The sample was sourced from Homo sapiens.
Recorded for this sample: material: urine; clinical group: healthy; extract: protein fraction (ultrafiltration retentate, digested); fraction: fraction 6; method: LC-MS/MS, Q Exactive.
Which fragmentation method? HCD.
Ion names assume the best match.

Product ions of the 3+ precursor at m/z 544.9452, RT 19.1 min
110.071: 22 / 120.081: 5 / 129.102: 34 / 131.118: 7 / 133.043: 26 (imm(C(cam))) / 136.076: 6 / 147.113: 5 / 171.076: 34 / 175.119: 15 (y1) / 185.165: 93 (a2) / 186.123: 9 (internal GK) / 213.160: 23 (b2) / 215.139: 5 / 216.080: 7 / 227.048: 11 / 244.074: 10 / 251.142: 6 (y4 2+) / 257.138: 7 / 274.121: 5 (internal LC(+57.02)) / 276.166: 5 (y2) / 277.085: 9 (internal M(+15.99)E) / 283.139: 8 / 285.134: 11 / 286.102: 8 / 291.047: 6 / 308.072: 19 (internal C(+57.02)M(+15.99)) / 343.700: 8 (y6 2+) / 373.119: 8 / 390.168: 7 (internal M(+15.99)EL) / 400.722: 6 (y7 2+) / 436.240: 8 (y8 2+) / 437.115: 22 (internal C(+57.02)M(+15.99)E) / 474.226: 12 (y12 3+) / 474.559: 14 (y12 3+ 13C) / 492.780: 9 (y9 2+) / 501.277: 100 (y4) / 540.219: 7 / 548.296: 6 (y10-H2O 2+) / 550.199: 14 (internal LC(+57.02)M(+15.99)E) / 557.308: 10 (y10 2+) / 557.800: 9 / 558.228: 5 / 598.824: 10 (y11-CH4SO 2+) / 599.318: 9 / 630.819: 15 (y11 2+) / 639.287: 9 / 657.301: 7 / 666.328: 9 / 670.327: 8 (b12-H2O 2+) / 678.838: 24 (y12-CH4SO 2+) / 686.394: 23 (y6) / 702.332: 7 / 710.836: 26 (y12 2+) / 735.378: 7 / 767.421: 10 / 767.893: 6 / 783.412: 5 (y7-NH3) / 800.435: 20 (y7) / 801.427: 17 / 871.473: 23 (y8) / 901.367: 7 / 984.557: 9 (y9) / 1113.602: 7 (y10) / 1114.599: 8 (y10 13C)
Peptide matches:
1) VLC(+57.02)M(+15.99)ELANGKPQTR (confidence 99%)
Elemental formula: C67H117N21O22S2
Precursor mass error: +0.9 ppm
Intensity explained: 67%
Bond coverage: 10 of 13
Taxon: Homo sapiens
Measured neutral mass: 1631.814 Da